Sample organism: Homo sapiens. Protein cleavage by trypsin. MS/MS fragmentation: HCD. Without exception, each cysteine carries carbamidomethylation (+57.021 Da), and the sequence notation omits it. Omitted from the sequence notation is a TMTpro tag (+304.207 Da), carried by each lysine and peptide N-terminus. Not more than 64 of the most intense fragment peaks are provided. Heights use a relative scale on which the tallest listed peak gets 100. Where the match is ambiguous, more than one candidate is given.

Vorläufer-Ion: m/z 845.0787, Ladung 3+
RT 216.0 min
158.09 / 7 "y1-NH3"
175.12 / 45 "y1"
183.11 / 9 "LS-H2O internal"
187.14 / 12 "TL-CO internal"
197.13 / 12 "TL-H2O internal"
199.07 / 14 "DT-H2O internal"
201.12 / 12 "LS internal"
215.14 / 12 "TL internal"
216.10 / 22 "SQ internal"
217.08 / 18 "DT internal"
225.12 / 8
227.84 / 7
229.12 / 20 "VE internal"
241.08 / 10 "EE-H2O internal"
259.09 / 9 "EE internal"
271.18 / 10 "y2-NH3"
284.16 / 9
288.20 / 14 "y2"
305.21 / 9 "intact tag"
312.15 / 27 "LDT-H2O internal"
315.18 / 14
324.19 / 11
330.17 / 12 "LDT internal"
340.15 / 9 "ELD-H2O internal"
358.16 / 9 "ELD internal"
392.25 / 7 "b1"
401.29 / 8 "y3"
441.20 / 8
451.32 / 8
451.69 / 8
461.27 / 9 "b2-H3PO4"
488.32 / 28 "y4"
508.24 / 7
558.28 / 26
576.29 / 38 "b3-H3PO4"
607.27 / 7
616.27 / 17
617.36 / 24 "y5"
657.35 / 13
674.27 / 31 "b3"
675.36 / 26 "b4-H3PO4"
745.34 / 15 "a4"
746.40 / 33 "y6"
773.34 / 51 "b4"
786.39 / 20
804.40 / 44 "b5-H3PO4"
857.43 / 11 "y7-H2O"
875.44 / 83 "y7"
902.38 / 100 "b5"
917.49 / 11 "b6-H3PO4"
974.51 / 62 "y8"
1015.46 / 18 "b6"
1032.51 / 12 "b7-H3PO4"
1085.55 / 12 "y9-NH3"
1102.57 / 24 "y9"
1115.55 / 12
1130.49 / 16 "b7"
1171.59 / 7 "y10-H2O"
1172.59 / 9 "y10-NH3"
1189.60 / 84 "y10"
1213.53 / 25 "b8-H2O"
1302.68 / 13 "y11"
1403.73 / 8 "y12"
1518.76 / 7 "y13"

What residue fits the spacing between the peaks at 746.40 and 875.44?
The spacing of 129.04 matches glutamate (E), whose residue mass is 129.04.

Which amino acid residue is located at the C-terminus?
R, that is, arginine.

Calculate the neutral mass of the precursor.
The expression (m/z − 1.00728) × 3 evaluates to 2532.214 Da.

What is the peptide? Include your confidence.
SS[+79.9663]DVELDTLSQVEEESLLR
Conf.: 98%

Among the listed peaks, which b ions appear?
b1, b3, b4, b5, b6 and b7.

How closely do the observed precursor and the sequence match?
Since the calculated m/z is 845.0796, the error works out to -1.0 ppm.

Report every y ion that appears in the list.
y1, y2, y3, y4, y5, y6, y7, y8, y9, y10, y11, y12 and y13.